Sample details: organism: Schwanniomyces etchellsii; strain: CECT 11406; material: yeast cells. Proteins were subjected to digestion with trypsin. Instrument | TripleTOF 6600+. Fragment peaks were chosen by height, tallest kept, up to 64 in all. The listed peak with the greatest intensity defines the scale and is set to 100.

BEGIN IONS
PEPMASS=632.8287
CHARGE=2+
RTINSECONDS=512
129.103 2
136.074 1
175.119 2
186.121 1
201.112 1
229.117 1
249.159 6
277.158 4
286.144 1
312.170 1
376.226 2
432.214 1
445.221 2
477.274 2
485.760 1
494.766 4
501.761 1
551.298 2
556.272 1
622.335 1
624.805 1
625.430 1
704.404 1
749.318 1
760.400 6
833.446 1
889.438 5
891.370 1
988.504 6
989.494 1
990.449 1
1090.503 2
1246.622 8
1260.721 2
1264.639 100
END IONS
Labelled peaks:
m/z 175.12: y1 +R
m/z 432.21: y3 +QE
m/z 760.40: y6 +KAE
m/z 889.44: y7 +E
m/z 445.22: y7^2+
m/z 988.50: y8 +V
m/z 494.77: y8^2+
m/z 551.30: y9^2+ +L
m/z 277.16: b2 +YL
m/z 376.23: b3 +V
m/z 704.40: b6 +EKA
m/z 833.45: b7 +E
m/z 485.76: y8-H2O^2+
m/z 249.16: a2
m/z 136.07: Imm-Y
Top hit: YLVEKAEQER, probability 99%
Modifications: none; Theoretical neutral mass: 1263.6459 Da; Matched intensity: 25%; Bonds covered: 7 of 9; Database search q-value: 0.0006; Observed mass: 1263.643 Da